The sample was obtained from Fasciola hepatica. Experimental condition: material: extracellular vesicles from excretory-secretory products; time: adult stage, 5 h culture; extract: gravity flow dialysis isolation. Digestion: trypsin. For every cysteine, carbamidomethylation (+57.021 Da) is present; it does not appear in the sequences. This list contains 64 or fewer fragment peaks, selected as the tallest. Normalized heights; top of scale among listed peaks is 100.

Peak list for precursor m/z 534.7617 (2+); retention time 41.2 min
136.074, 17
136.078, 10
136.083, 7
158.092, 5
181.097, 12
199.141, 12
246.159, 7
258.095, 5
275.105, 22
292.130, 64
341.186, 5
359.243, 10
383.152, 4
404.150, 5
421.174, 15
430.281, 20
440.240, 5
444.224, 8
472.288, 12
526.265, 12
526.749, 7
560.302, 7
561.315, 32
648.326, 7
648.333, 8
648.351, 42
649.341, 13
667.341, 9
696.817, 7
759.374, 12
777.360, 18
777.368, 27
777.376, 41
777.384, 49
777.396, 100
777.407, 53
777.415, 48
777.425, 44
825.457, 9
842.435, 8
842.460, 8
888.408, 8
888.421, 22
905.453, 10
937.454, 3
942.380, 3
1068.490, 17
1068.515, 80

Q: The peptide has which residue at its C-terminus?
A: The residue is arginine (R).

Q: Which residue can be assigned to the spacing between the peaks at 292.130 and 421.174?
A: The spacing comes out at 129.044. That corresponds to glutamate (E), residue mass 129.043.

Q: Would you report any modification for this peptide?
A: Negative.

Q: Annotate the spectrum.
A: y2 246.159 | y3 359.243 | y4 430.281 | y5 561.315 | y6 648.351 | y7 777.396 | y8 905.453 | b2 292.130 | b3 421.174 | y1-NH3 158.092 | y7-H2O 759.374 | y8-NH3 888.421 | y8-H2O++ 444.224 | b2-NH3 275.105 | b3-NH3 404.150 | p 1068.515 | immonium Y 136.074

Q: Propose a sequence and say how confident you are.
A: YQESMAIAR
Confidence: 99%

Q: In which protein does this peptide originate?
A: Prostaglandin-H2 D-isomerase (D915_001201, A0A4E0RQ92), residues 68 to 76 (other genes whose proteins hold it: 1).

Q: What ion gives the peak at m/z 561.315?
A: The identity of the m/z 561.315 peak is y5: the last 5 residues (MAIAR), charge 1+.

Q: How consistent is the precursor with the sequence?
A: The mass error is +1.7 ppm, as the calculated m/z is 534.7608.